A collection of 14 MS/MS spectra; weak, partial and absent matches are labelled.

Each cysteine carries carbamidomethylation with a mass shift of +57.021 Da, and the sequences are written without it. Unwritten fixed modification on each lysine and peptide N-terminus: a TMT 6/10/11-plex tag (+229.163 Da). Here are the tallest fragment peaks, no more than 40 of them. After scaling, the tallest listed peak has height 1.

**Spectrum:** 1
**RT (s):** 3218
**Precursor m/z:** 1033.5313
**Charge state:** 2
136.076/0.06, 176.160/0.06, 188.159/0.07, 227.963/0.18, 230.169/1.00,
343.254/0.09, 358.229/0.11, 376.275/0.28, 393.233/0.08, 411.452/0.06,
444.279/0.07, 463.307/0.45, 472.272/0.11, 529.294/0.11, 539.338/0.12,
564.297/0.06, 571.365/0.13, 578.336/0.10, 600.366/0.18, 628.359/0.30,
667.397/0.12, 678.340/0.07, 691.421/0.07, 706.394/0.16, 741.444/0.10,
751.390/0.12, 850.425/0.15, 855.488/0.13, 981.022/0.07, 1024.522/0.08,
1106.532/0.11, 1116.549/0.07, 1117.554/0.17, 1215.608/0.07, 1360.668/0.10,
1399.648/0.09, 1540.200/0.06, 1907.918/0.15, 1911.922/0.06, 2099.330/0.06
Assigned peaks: 376.275 [y1], 539.338 [y2], 667.397 [y3], 1116.549 [y8], 1215.608 [y9], 393.233 [b1], 564.297 [b3], 678.340 [b4], 850.425 [b6], 136.076 [Imm-Y], 230.169 [cleaved tag], 1117.554 [y8 isotope]
Call: YGNNTAVGGGYDQYK selected as M+1 (good)
Modified residues: only the fixed ones
Order taken from the database: G2-N3, T5-A6, G8-D12

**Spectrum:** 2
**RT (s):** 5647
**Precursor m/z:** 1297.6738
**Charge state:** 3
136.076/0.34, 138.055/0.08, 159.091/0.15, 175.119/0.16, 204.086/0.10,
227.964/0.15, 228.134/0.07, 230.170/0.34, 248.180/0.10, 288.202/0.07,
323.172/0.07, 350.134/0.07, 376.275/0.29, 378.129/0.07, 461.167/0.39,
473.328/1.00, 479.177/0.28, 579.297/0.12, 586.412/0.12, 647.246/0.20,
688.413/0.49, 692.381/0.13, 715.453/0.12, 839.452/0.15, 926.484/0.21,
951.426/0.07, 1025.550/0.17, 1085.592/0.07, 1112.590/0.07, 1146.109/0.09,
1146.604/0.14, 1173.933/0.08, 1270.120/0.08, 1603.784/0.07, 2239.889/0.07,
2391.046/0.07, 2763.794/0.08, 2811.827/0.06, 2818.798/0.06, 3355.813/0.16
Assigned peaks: 376.275 [y1], 473.328 [y2], 586.412 [y3], 715.453 [y4], 579.297 [b3], 692.381 [b4], 839.452 [b5], 926.484 [b6], 1025.550 [b7], 1112.590 [b8], 228.134 [internal NI], 350.134 [internal EYG], 136.076 [Imm-Y], 230.170 [cleaved tag]
Call: YGEIFSVSANGNYNNNQALEYGLQANIEIPK selected as M+2 (fair); YGEIFSVSAN[Deamidated]GNYNNNQALEYGLQANIEIPK selected as M+1 (speculative)
A deamidated peptide is hard to tell from a heavier isotope of the unmodified one.

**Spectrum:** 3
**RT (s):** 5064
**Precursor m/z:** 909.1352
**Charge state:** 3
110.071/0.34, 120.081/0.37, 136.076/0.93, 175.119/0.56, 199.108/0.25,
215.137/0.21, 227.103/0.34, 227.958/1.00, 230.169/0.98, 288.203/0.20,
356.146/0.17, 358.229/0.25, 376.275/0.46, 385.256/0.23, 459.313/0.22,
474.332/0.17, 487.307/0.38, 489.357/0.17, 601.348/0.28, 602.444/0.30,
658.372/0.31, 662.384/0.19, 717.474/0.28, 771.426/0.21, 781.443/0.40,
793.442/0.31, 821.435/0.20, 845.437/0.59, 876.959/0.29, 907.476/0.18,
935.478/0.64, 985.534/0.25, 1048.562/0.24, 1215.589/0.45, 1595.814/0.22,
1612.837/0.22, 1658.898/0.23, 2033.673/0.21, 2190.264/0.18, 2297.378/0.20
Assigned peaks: 175.119 [y1], 288.203 [y2], 385.256 [y3], 487.307 [b3], 601.348 [b4], 658.372 [b5], 821.435 [b6], 935.478 [b7], 1048.562 [b8], 1612.837 [y14-CH4SO], 459.313 [a3], 793.442 [a6], 356.146 [internal PEE], 136.076 [Imm-Y], 230.169 [cleaved tag]
Call: GTVNGYNLPEEYANTLM[Oxidation]INPLR selected as M+1 (good)
Modified residues: oxidation on M17
Protein match: EG:8D8.1 protein (fs(1)N, O76904)
Species: Drosophila melanogaster
Order taken from the database: G1-V3, P9-N19

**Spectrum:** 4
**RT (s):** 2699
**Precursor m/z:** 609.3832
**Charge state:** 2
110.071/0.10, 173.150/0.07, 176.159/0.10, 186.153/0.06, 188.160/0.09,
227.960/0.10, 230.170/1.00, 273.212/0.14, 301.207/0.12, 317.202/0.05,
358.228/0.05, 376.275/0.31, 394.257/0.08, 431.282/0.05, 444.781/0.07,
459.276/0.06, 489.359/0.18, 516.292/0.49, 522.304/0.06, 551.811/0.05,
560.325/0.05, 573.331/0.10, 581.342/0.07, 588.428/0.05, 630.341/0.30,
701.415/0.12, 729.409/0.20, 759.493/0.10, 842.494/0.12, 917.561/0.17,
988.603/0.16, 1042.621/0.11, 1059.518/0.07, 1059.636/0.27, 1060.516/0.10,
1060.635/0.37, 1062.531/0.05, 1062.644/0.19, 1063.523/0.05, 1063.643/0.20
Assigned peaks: 376.275 [y1], 489.359 [y2], 588.428 [y3], 759.493 [y5], 917.561 [y7], 301.207 [b1], 358.228 [b2], 459.276 [b3], 516.292 [b4], 630.341 [b5], 729.409 [b6], 842.494 [b7], 273.212 [a1], 431.282 [a3], 701.415 [a6], 230.170 [cleaved tag]
Call: AGTGNVLK (firm)
Modified residues: only the fixed ones
Protein match: 26S proteasome non-ATPase regulatory subunit 2 (Rpn1, Q9VW54)
Species: Drosophila melanogaster
Order taken from the database: none

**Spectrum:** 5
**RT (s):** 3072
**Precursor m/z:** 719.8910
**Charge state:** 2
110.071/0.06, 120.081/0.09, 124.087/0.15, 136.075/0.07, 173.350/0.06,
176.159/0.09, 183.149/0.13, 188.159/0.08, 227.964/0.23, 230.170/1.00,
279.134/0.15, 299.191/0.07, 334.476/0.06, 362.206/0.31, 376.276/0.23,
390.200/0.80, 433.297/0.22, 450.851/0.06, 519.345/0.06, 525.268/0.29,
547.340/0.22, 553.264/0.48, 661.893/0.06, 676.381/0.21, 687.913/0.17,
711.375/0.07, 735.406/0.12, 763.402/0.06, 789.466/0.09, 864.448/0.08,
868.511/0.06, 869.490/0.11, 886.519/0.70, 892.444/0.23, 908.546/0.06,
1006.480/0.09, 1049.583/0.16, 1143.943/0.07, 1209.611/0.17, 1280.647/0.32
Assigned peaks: 376.276 [y1], 433.297 [y2], 547.340 [y3], 676.381 [y4], 789.466 [y5], 886.519 [y6], 1049.583 [y7], 390.200 [b1], 553.264 [b2], 763.402 [b4], 892.444 [b5], 1006.480 [b6], 868.511 [y6-H2O], 869.490 [y6-NH3], 362.206 [a1], 525.268 [a2], 735.406 [a4], 864.448 [a5], 711.375 [parent-NH3++], 136.075 [Imm-Y], 230.170 [cleaved tag]
Call: CYPLENGK (firm)
Modified residues: only the fixed ones
Protein match: Transmembrane 9 superfamily member (TM9SF2, Q9VIK1)
Species: Drosophila melanogaster
Order taken from the database: none

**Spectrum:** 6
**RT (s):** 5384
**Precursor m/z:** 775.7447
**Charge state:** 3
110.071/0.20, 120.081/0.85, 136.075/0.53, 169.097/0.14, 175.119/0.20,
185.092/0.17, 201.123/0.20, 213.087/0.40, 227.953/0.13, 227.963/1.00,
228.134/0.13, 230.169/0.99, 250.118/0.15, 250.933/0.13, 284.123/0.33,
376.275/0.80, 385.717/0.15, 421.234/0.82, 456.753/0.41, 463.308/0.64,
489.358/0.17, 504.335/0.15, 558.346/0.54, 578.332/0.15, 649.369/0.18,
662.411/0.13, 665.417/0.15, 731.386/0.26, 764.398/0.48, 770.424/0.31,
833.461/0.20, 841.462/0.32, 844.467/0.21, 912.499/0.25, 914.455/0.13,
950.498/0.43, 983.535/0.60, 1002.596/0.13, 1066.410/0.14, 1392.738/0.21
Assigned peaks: 376.275 [y1], 463.308 [y2], 578.332 [y3], 649.369 [y4], 764.398 [y5], 950.498 [y7], 558.346 [b3], 770.424 [b5], 841.462 [b6], 912.499 [b7], 983.535 [b8], 185.092 [internal PD-CO], 201.123 [internal LS], 213.087 [internal PD], 284.123 [internal PDA], 120.081 [Imm-F], 230.169 [cleaved tag]
Call: SQLPDAAAMFLSVDADSK selected as M+1 (firm)
Modified residues: only the fixed ones
Order taken from the database: S1-L3, P4-D5, M9-L11, S12-V13

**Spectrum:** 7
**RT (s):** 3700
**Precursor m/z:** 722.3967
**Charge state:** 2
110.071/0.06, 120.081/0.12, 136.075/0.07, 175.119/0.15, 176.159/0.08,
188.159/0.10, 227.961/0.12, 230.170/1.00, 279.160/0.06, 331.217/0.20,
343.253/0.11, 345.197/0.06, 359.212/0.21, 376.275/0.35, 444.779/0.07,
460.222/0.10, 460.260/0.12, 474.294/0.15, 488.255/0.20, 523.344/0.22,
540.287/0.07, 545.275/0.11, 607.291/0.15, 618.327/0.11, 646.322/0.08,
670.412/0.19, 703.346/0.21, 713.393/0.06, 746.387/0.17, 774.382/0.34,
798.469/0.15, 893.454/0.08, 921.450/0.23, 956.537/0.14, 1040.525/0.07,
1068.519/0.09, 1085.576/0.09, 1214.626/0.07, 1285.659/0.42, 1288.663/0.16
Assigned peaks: 376.275 [y1], 523.344 [y2], 670.412 [y3], 798.469 [y5], 956.537 [y7], 1085.576 [y8], 359.212 [b1], 488.255 [b2], 545.275 [b3], 646.322 [b4], 703.346 [b5], 774.382 [b6], 921.450 [b7], 1068.519 [b8], 331.217 [a1], 460.260 [a2], 618.327 [a4], 746.387 [a6], 893.454 [a7], 1040.525 [a8], 713.393 [parent-H2O++], 120.081 [Imm-F], 230.170 [cleaved tag]
Call: Q[Deamidated]EGTGAFFK (firm)
Modified residues: deamidation on Q1
Protein match: ADP,ATP carrier protein (sesB, Q26365)
Species: Drosophila melanogaster
Order taken from the database: none

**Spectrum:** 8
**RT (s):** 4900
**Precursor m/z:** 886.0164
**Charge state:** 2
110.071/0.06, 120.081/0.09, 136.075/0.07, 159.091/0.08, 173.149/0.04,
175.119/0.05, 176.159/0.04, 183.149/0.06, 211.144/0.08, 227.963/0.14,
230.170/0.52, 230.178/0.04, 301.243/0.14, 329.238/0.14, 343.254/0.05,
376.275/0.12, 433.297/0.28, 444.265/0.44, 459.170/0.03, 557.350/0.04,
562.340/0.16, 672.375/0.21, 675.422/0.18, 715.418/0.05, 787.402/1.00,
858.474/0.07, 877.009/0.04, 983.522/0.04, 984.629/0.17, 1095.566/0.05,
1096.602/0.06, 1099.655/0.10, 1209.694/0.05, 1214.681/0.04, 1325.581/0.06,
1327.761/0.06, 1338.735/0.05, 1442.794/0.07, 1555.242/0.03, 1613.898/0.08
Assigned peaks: 376.275 [y1], 433.297 [y2], 562.340 [y3], 675.422 [y4], 984.629 [y7], 1099.655 [y8], 1214.681 [y9], 1327.761 [y10], 1442.794 [y11], 329.238 [b1], 444.265 [b2], 557.350 [b3], 672.375 [b4], 787.402 [b5], 983.522 [b7], 1096.602 [b8], 1209.694 [b9], 1338.735 [b10], 301.243 [a1], 877.009 [parent-H2O++], 183.149 [internal PI-CO], 211.144 [internal PI], 459.170 [internal DIDD], 230.170 [cleaved tag]
Call: VDIDDVPILEGK (firm)
Modified residues: only the fixed ones
Order taken from the database: V6-P7

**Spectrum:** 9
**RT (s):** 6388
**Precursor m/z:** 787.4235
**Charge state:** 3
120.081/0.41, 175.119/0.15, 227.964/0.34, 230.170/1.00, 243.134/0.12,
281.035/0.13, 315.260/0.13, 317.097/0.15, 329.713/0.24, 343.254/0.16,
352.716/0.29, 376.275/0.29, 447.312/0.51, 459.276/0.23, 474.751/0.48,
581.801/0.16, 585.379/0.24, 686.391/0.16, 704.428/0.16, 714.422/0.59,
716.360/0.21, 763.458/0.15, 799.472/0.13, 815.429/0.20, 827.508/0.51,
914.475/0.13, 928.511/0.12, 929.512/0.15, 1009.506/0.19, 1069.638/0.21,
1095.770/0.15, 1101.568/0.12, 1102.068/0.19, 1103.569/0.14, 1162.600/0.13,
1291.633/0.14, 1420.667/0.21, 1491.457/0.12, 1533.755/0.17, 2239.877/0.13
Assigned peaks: 175.119 [y1], 704.428 [y4], 352.716 [y4++], 474.751 [y6++], 1162.600 [y8], 581.801 [y8++], 1291.633 [y9], 1420.667 [y10], 1533.755 [y11], 1009.506 [y15++], 343.254 [b1], 585.379 [b3], 714.422 [b4], 827.508 [b5], 1069.638 [b7], 315.260 [a1], 243.134 [internal LE], 230.170 [cleaved tag]
Call: ILEELIEEVDEDKS[Formyl]GR (good)
Modified residues: formylation on S14
Protein match: Troponin C, isoform 3 (TpnC73F, P47949)
Species: Drosophila melanogaster
Order taken from the database: L2-E3, V9-D10, E11-D12, K13-G15

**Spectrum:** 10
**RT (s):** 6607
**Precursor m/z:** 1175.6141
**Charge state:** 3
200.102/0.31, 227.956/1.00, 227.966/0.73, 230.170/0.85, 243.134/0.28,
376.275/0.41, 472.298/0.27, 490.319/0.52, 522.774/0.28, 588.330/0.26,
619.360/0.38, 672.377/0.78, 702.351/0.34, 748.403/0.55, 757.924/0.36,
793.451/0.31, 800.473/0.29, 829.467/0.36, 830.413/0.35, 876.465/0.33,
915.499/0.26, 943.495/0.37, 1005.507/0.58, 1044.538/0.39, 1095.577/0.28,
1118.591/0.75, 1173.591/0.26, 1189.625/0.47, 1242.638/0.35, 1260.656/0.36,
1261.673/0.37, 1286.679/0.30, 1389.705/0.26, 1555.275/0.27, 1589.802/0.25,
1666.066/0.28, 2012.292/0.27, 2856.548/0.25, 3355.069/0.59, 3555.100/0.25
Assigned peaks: 376.275 [y1], 915.499 [y6], 1044.538 [y7], 522.774 [y7++], 793.451 [y10++], 672.377 [y4-NH3], 230.170 [cleaved tag]
Call: EPESEEEARPM[Oxidation]GFGFKAIEPEEPSK selected as M+1 (tentative); IEEAEALIGQTDSAANEYAKAGM[Oxidation]YFK selected as M+1 (speculative); EP[Oxidation]ESEEEARPMGFGFKAIEPEEPSK selected as M+1 (speculative); EPESEEEARP[Oxidation]MGFGFKAIEPEEPSK selected as M+1 (speculative)

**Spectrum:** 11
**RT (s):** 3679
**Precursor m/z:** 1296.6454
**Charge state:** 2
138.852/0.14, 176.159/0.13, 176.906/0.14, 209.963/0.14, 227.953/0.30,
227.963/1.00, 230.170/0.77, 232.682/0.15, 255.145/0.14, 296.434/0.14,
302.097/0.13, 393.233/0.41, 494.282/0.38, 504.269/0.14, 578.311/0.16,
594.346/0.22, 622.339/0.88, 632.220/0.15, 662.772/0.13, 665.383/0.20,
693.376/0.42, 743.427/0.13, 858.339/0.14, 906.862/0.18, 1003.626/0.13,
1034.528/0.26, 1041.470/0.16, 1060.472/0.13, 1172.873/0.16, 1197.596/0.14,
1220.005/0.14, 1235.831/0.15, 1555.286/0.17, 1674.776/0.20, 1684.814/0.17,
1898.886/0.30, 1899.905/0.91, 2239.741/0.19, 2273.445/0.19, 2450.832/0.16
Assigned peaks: 1034.528 [y9], 1197.596 [y10], 1898.886 [y16], 393.233 [b1], 494.282 [b2], 622.339 [b3], 693.376 [b4], 255.145 [y2-NH3], 594.346 [a3], 665.383 [a4], 230.170 [cleaved tag], 1899.905 [y16 isotope]
Call: YTQAPQANQYYYETVAQAPR selected as M+1 (fair)

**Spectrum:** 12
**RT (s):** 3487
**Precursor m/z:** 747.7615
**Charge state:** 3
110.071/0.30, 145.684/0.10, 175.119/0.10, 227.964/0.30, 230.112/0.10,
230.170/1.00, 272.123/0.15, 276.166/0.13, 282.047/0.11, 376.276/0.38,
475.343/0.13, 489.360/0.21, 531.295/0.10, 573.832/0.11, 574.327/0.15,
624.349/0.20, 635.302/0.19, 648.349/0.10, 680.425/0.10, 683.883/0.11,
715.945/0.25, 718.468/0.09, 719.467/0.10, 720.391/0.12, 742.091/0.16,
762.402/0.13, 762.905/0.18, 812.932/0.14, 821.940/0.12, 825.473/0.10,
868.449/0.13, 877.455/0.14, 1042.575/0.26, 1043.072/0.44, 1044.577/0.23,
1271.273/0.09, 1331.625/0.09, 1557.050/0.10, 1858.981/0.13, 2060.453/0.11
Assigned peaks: 376.276 [y1], 489.360 [y2], 718.468 [y4], 531.295 [b3], 573.832 [b6++], 624.349 [b7++], 762.402 [b9++], 812.932 [b10++], 868.449 [b11-NH3++], 742.091 [parent-NH3+++], 230.170 [cleaved tag], 762.905 [b9++ isotope]
Call: ATQ[Deamidated]KEETFETQIK (good)
Modified residues: deamidation on Q3
Order taken from the database: A1-Q3, K4-E6, F8-E9

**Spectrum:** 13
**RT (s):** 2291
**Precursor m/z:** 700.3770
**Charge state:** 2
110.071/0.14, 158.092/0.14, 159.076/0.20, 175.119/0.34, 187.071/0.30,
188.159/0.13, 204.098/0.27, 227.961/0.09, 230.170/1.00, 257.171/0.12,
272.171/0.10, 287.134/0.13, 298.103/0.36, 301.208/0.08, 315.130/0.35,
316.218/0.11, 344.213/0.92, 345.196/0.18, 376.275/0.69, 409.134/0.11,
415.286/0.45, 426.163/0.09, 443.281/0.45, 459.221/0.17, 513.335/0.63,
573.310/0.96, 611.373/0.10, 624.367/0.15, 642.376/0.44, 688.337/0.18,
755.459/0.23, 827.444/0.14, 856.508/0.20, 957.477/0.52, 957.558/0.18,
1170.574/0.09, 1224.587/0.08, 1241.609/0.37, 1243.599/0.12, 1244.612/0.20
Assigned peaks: 175.119 [y1], 573.310 [y7], 688.337 [y8], 957.477 [y11], 344.213 [b1], 443.281 [b2], 611.373 [b4], 827.444 [b6], 158.092 [y1-NH3], 316.218 [a1], 415.286 [a2], 230.170 [cleaved tag]
Call: NVPATN[Deamidated]GGGGGLR (firm)
Modified residues: deamidation on N6
Protein match: RE74585p (Dmel\CG9775, Q9VN39)
Species: Drosophila melanogaster
Order taken from the database: P3-A4, G7-L12

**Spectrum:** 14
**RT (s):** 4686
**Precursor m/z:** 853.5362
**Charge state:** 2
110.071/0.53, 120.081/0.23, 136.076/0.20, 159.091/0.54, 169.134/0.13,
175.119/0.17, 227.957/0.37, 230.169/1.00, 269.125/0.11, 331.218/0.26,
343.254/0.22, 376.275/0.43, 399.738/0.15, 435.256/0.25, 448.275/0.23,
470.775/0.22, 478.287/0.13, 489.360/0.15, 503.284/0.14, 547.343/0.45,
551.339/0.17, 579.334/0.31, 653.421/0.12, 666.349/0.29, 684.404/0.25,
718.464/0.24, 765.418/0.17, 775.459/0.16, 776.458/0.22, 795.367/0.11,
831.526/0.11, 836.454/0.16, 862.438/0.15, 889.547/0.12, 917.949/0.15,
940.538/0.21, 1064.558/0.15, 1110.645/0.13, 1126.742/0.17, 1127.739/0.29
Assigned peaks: 376.275 [y1], 489.360 [y2], 718.464 [y5], 1126.742 [y9], 331.218 [b1], 478.287 [b2], 579.334 [b3], 775.459 [b5], 551.339 [a3], 120.081 [Imm-F], 230.169 [cleaved tag], 776.458 [b5 isotope], 1127.739 [y9 isotope]
Call: TFTPVLVGTALK selected as M+1 (firm)
Modified residues: only the fixed ones
Protein match: Elongation factor G, mitochondrial (mEFG1, Q9VM33)
Species: Drosophila melanogaster
Order taken from the database: P4-V5, L6-V7, G8-A10

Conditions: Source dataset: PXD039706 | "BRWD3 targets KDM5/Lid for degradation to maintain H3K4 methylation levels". Sampled organism(s): Drosophila melanogaster. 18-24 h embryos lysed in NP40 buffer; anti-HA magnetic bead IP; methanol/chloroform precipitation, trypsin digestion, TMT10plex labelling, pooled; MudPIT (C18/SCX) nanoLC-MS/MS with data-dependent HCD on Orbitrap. Recorded for this sample: material: embryos; time: 18-24 h after egg laying; extract: anti-HA immunoprecipitation; mixed conditions: BRWD3-HA IP and Oregon-R control IP, 3 replicates each. The digest was prepared with trypsin. The spectra come from Orbitrap Fusion, and fragmentation was by HCD.